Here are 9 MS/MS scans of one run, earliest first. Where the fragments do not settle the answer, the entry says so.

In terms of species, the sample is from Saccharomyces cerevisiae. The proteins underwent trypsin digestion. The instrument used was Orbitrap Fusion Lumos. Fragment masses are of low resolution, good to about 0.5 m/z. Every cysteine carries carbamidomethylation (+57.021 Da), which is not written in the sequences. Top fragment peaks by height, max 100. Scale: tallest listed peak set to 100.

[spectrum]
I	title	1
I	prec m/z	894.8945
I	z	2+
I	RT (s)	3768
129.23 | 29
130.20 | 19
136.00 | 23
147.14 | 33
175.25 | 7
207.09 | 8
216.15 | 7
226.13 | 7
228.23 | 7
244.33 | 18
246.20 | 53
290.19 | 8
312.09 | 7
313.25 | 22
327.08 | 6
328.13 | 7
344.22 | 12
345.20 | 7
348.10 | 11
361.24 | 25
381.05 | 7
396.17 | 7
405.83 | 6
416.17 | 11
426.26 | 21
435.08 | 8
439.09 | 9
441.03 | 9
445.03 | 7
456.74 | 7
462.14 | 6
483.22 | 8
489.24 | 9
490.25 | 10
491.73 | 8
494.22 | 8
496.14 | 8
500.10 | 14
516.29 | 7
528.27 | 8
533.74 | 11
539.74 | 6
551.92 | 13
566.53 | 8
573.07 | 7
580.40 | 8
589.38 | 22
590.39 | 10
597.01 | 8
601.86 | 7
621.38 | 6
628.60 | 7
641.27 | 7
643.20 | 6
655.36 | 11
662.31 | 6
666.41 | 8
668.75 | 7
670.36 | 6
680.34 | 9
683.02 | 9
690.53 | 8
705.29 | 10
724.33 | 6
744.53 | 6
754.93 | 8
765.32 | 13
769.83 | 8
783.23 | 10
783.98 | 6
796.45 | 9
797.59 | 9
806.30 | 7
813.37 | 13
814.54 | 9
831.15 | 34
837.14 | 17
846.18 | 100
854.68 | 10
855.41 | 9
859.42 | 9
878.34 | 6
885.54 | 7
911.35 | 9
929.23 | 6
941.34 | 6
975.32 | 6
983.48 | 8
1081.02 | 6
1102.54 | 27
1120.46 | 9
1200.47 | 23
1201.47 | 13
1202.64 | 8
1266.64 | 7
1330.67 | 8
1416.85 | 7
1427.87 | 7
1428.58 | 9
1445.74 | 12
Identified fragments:
129.23 a1
147.14 y1
216.15 a2
226.13 b2-H2O
228.23 y2-H2O
246.20 y2
313.25 b3-H3PO4
344.22 y3-NH3
361.24 y3
426.26 b4-H3PO4
483.22 b5-H3PO4
490.25 y4
494.22 b10-H3PO4++
551.92 b11-H3PO4++
589.38 y5
590.39 y5 M+1
724.33 y14-H3PO4++
796.45 b7
813.37 b8-H3PO4
846.18 precursor-H3PO4++
878.34 y8
911.35 b8
1102.54 b11-H3PO4
1200.47 b11
1330.67 b13-H3PO4
1428.58 b13
1445.74 b14-H3PO4
Suggested sequence: RSS(ph)IGSQDSSDVEDVK
Conf.: low, 60%
Not ruled out: RS(ph)SIGSQDSSDVEDVK (very low, 30%); RSSIGS(ph)QDSSDVEDVK (very low, 5%)

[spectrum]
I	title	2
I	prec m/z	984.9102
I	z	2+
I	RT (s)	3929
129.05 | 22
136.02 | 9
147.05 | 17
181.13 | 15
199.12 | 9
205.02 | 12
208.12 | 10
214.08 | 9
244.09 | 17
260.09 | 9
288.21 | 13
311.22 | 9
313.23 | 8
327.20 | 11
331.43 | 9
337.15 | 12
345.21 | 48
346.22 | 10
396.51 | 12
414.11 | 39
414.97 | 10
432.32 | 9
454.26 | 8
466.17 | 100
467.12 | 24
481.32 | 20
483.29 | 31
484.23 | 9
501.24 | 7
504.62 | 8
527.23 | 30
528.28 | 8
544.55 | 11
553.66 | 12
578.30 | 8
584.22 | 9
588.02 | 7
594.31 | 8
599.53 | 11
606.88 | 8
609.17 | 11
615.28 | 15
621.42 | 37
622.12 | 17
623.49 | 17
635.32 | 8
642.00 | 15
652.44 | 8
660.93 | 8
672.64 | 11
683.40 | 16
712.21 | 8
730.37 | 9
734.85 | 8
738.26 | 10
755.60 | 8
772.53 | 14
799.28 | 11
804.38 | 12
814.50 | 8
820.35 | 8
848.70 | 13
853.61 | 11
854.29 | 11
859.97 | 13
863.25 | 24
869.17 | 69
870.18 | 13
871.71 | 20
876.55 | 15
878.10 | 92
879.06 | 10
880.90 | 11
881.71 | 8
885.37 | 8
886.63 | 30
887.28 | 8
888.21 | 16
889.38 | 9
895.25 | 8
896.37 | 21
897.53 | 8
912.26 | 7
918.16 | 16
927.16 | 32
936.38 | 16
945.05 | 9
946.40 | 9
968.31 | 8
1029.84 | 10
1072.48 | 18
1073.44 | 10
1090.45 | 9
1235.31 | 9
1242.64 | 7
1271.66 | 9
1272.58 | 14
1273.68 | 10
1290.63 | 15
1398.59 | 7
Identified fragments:
129.05 a1 or y1-H2O
147.05 y1
244.09 b2
313.23 b3-H2O
327.20 y3-H2O
345.21 y3
414.11 y4-H3PO4 or b4-H2O
432.32 b4
501.24 y5-H3PO4
527.23 b5-H2O
606.88 y11-H3PO4++
712.21 y6
863.25 y15++ or b16-H3PO4++
888.21 b8
889.38 b8 M+1
896.37 y8-H3PO4
897.53 y8-H3PO4 M+1
1072.48 b10-H2O
1090.45 b10
1272.58 b12-H3PO4
1273.68 b12-H3PO4 M+1
Suggested sequence: RSSTINNDSDS(ph)LSS(ph)PTK
Conf.: low, 40%
Not ruled out: RSSTINNDSDSLS(ph)S(ph)PTK (very low, 30%); RSSTINNDS(ph)DSLSS(ph)PTK (very low, 15%); RSSTINNDSDS(ph)LS(ph)SPTK (very low, 5%)

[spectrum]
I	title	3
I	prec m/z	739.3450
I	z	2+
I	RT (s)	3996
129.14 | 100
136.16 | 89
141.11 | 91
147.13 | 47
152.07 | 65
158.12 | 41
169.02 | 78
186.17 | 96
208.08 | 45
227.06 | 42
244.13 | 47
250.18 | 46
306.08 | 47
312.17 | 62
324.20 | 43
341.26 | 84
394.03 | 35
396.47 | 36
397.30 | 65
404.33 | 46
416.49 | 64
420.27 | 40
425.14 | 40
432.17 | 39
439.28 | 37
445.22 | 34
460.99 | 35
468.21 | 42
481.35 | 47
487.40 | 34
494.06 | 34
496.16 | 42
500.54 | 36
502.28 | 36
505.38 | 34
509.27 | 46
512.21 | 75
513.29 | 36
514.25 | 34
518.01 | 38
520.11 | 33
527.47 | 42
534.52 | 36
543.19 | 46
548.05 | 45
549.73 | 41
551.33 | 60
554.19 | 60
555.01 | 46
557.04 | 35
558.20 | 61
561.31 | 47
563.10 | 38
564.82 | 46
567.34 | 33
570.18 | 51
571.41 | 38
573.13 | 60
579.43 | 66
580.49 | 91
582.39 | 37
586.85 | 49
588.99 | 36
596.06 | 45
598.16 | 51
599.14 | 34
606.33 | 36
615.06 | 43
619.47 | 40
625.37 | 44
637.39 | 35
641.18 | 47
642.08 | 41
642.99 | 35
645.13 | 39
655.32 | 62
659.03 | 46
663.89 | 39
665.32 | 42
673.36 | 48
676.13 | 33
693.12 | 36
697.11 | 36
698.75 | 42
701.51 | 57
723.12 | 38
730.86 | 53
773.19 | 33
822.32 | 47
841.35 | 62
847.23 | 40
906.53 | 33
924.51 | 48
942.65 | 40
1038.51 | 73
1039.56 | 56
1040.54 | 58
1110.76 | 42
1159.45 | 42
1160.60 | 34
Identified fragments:
147.13 y1
158.12 a2
186.17 b2
397.30 y3
439.28 b5-H3PO4
512.21 y4
625.37 y5
1038.51 y9
1039.56 y9 M+1
Suggested sequence: ANSS(ph)PTTNIDHLK
Conf.: moderate, 75%
Not ruled out: ANS(ph)SPTTNIDHLK (very low, 25%)

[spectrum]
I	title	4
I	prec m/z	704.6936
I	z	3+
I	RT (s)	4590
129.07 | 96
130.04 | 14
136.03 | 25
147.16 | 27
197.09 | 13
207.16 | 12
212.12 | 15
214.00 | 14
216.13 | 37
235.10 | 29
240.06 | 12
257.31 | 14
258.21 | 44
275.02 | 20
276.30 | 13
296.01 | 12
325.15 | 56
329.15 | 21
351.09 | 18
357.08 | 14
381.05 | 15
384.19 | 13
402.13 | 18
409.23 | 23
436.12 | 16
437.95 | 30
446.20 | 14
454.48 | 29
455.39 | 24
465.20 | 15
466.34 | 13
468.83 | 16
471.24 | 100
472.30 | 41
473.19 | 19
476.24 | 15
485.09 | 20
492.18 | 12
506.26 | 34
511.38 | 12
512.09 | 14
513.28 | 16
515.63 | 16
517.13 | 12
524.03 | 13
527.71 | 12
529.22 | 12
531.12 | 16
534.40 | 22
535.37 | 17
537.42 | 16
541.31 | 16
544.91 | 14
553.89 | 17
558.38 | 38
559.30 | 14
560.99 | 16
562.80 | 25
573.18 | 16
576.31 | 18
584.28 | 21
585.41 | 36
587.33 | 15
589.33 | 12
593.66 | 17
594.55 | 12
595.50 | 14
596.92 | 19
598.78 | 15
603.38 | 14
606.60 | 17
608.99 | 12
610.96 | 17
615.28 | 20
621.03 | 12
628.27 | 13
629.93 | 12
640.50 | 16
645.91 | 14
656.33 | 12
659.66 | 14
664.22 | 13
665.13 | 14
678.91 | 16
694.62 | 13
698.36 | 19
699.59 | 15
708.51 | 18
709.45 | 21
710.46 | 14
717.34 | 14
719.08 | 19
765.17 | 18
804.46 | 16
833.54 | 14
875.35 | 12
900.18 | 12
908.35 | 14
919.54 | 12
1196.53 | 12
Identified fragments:
129.07 y1-H2O
147.16 y1
216.13 b2
258.21 y2-NH3
275.02 y2
436.12 b4-H2O
471.24 y4
472.30 y4 M+1
553.89 b11-H3PO4++ or y15+++
584.28 y5
598.78 y11++
908.35 y8
919.54 b17++
1196.53 y11
Suggested sequence: SKS(ph)AEPHVNSSPNLIPVQK
Conf.: high, 90%
Not ruled out: S(ph)KSAEPHVNSSPNLIPVQK (very low, 10%)

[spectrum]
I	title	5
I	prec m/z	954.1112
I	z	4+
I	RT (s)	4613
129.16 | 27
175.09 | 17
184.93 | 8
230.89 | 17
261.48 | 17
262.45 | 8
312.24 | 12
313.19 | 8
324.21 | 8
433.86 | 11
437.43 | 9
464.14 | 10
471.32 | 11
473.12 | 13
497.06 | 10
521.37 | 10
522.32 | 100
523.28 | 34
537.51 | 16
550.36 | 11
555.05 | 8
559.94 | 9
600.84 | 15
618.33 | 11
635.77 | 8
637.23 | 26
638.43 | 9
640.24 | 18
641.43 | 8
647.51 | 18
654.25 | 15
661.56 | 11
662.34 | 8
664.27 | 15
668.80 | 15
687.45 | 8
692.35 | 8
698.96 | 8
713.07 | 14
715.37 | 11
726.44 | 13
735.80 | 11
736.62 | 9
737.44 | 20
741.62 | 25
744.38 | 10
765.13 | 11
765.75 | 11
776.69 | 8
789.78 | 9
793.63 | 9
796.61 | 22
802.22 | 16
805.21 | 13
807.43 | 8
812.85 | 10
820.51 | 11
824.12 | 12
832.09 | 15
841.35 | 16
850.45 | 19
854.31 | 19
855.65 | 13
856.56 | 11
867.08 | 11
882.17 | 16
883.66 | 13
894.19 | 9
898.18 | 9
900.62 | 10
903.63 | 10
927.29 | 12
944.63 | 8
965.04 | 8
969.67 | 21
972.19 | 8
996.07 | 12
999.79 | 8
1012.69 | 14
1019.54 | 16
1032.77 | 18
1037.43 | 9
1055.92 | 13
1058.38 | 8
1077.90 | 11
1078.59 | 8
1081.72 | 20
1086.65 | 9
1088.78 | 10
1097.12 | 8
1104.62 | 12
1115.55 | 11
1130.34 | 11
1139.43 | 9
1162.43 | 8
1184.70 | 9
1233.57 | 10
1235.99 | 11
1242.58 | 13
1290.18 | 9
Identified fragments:
175.09 y1
312.24 y2
522.32 y4
523.28 y4 M+1
637.23 y5
824.12 b7
850.45 y7
1058.38 y19++
Suggested sequence: S(ph)GS(ph)TTDDDKGSDKEDVM(ox)GDGSNDDDEDNVDPLHR
Conf.: very low, 15%
Not ruled out: S(ph)GSTT(ph)DDDKGSDKEDVM(ox)GDGSNDDDEDNVDPLHR (very low, 10%); S(ph)GST(ph)TDDDKGSDKEDVM(ox)GDGSNDDDEDNVDPLHR (very low, 10%); SGS(ph)TT(ph)DDDKGSDKEDVM(ox)GDGSNDDDEDNVDPLHR (very low, 10%)

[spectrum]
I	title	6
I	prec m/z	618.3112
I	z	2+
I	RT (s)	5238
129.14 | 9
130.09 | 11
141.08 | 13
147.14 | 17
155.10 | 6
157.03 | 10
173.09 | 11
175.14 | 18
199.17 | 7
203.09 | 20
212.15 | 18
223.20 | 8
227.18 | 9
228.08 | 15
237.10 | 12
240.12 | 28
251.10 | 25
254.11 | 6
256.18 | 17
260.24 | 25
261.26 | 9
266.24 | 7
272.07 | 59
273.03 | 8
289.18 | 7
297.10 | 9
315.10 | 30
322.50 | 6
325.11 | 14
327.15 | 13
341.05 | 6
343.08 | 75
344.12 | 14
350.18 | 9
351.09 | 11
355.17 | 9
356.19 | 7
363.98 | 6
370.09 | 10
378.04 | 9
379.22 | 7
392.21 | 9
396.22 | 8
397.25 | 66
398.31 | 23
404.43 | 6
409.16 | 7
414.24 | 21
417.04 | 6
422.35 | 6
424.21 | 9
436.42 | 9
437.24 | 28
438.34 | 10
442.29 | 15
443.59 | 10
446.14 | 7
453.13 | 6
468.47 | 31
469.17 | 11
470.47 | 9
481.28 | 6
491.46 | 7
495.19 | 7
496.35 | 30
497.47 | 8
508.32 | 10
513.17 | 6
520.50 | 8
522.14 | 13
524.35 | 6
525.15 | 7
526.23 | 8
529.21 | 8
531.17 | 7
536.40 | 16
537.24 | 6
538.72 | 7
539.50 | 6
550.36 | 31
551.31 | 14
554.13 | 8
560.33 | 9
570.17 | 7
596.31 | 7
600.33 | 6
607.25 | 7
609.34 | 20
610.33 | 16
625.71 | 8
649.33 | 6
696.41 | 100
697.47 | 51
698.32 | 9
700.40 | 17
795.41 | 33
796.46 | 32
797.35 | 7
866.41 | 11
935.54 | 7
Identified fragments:
129.14 y1-H2O
130.09 y1-NH3
147.14 y1
175.14 a2
203.09 b2
260.24 y2
272.07 b3-H3PO4
343.08 b4-H3PO4
370.09 b3
397.25 y3
442.29 b5-H3PO4
468.47 y9-H3PO4++
496.35 y4
497.47 y4 M+1
522.14 b5-H2O
529.21 b6-H3PO4
696.41 y6
697.47 y6 M+1
795.41 y7
866.41 y8
935.54 y9-H3PO4
Suggested sequence: SDS(ph)AVSIVHLK
Conf.: very high, 98%

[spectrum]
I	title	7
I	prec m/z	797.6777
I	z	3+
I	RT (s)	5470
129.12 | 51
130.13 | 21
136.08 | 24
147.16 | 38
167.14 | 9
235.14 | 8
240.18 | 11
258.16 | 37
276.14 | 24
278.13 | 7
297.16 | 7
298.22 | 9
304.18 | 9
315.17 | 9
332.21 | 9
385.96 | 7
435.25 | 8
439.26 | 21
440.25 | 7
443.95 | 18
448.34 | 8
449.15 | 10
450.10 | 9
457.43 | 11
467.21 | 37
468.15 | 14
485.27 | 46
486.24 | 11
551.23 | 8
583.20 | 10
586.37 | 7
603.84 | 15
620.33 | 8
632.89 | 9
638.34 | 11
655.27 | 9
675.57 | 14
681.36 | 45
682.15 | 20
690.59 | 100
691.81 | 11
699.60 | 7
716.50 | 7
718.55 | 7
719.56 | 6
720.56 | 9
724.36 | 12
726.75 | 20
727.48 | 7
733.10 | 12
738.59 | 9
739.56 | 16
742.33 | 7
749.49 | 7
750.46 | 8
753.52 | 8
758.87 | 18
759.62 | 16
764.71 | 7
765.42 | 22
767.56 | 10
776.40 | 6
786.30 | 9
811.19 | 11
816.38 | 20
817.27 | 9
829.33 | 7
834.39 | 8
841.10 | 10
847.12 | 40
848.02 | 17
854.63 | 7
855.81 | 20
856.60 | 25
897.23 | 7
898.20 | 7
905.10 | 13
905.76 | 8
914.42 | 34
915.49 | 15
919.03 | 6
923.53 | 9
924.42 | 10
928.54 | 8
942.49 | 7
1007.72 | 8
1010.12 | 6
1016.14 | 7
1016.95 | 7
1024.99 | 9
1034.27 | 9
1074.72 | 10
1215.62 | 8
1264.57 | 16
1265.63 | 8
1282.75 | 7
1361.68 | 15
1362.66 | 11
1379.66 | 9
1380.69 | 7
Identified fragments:
129.12 y1-H2O
136.08 immonium Y
147.16 y1
258.16 y2-H2O
276.14 y2
297.16 b3-H2O
298.22 b3-NH3
315.17 b3
439.26 y3
440.25 y3 M+1
457.43 b9-H3PO4++
485.27 b5-H3PO4
486.24 b5-H3PO4 M+1
583.20 b5
586.37 y4
603.84 y15+++
655.27 y5-H3PO4
690.59 y12-H3PO4++ or y11++
716.50 b19-H3PO4+++
727.48 b14-H3PO4++
733.10 b13++
739.56 y12++
742.33 y6-H3PO4
758.87 y13-H3PO4++
765.42 precursor-H3PO4+++
767.56 b14-H2O++
776.40 b14++
816.38 b8-H3PO4
817.27 b8-H3PO4 M+1
829.33 y7-H3PO4
854.63 b16-H3PO4++
856.60 y14++
905.10 y15++
914.42 b8
915.49 b8 M+1
942.49 y8-H3PO4
1282.75 y11-H3PO4
1379.66 y12-H3PO4
Suggested sequence: KGEST(ph)PPHPPENLSSS(ph)FYEK
Conf.: very low, 35%
Not ruled out: KGES(ph)TPPHPPENLSSS(ph)FYEK (very low, 30%); KGEST(ph)PPHPPENLSS(ph)SFYEK (very low, 20%); KGES(ph)TPPHPPENLSS(ph)SFYEK (very low, 15%)

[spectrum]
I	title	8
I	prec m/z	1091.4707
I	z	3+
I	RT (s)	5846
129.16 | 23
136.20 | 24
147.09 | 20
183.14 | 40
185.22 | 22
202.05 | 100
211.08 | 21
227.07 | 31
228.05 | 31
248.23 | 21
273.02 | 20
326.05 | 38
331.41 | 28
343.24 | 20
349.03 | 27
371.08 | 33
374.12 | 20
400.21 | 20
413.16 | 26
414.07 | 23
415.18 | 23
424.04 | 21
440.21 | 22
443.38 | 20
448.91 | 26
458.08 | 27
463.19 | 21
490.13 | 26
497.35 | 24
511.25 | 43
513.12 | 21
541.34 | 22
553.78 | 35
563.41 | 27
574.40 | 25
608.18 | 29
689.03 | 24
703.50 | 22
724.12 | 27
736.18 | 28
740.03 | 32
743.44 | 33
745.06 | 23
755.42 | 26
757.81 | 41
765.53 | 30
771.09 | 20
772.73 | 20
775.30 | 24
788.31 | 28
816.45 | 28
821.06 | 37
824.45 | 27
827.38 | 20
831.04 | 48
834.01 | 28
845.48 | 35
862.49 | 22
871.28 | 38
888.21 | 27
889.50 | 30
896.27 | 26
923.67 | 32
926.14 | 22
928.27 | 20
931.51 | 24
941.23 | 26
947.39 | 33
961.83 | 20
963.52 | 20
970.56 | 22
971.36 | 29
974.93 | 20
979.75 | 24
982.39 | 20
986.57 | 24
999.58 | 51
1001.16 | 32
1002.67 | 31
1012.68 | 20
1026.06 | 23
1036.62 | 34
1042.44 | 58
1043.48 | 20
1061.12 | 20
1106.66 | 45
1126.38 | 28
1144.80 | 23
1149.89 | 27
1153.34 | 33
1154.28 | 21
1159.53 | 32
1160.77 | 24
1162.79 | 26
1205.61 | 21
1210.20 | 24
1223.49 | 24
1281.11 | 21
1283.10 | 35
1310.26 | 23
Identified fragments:
129.16 y1-H2O
136.20 immonium Y
147.09 y1
202.05 b2
248.23 y2
273.02 b3
349.03 y3
458.08 b5-NH3
463.19 y4
740.03 y19+++
871.28 b9
970.56 y17++
1001.16 y27+++
1126.38 y10
1144.80 y20++
1205.61 y11-H2O
1210.20 y22-H3PO4++
1223.49 y11
Suggested sequence: SNADSAPLDNANYPLS(ph)DHSPSLNSM(ox)DNTTK
Conf.: low, 55%
Not ruled out: SNADSAPLDNANYPLSDHS(ph)PSLNSM(ox)DNTTK (very low, 35%)

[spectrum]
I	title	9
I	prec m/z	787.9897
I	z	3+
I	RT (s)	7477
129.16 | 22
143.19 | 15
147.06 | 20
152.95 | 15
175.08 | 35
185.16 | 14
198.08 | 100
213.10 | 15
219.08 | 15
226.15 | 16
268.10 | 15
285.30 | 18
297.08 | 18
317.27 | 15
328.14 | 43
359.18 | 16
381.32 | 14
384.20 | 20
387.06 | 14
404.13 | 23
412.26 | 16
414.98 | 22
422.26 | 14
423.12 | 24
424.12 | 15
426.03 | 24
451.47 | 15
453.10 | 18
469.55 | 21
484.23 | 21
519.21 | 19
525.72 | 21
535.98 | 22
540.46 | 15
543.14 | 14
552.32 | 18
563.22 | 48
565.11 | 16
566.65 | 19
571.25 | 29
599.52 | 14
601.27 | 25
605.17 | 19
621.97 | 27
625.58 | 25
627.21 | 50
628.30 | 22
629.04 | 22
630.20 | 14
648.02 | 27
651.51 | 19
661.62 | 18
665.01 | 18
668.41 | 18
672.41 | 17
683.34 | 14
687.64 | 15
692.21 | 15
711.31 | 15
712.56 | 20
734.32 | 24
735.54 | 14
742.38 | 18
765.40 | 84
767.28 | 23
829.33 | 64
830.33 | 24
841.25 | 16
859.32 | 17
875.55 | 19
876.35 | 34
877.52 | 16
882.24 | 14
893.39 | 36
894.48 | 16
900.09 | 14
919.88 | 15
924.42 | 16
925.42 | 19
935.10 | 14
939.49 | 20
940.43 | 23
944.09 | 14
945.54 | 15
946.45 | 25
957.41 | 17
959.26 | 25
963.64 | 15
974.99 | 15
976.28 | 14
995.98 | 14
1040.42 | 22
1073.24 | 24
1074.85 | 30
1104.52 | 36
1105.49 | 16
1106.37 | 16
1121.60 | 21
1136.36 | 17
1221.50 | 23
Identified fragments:
175.08 y1
198.08 b3-H2O
423.12 y3
627.21 b6 or y5
742.38 y6
767.28 b14++
829.33 y7
830.33 y7 M+1
957.41 y8
1104.52 y9
1105.49 y9 M+1
Suggested sequence: GSAFS(ph)PDDSVSQFQSDGFM(ox)TR
Conf.: low, 45%
Not ruled out: GSAFSPDDSVS(ph)QFQSDGFM(ox)TR (very low, 25%); GSAFSPDDS(ph)VSQFQSDGFM(ox)TR (very low, 20%); GS(ph)AFSPDDSVSQFQSDGFM(ox)TR (very low, 10%)